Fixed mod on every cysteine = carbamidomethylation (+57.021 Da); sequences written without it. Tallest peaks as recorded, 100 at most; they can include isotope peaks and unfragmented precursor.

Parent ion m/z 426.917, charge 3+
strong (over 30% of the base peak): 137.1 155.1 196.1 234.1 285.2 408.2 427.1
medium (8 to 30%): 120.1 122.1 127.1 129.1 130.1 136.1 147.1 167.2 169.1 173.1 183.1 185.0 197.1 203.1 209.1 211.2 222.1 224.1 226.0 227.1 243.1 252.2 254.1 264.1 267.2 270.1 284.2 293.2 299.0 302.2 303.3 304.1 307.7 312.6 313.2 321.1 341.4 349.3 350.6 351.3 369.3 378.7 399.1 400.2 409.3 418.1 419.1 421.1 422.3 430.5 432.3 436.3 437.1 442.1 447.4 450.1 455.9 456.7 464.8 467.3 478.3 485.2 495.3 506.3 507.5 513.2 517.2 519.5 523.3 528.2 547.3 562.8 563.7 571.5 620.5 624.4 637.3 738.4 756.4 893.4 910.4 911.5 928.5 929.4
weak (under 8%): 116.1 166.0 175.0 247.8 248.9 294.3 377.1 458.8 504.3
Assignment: K(+8.01)R(+10.01)PLENDGPVK(+8.01)
Est. probability: 0.99
Alternatives: none
Modified residues: a heavy SILAC label on K1, a heavy SILAC label on R2 and a heavy SILAC label on K11 | Formula: C36[13C]18H93N9[15N]8O17 | Theoretical neutral mass: 1277.7302 Da | Intensity explained: 30% | Protein's organism: Homo sapiens | Residues whose order the peaks leave open: K1-R2, P3-E5
Interpreted peaks: 155.1 -> y1; 254.1 -> y2; 351.3 -> y3; 408.2 -> y4; 523.3 -> y5; 637.3 -> y6; 303.3 -> b2; 756.4 -> b6; 378.7 -> b6(2+); 436.3 -> b7(2+); 928.5 -> b8; 464.8 -> b8(2+); 137.1 -> y1-H2O; 285.2 -> b2-H2O; 495.3 -> b4-H2O; 504.3 -> b9-H2O(2+); 513.2 -> b4 or b9(2+); 562.8 -> b10(2+) or y10-H2O(2+); 421.1 -> prec-H2O(3+); 409.3 -> y4 isotope; 929.4 -> b8 isotope

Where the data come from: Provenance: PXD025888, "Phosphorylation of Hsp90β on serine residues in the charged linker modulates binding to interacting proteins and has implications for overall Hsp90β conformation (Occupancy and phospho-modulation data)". Derived from Homo sapiens. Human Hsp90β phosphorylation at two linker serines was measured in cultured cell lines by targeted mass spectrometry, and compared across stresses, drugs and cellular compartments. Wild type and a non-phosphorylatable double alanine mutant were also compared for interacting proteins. Acquisition instrument: Orbitrap Fusion. The fragment scans are low resolution (about ±0.5 m/z).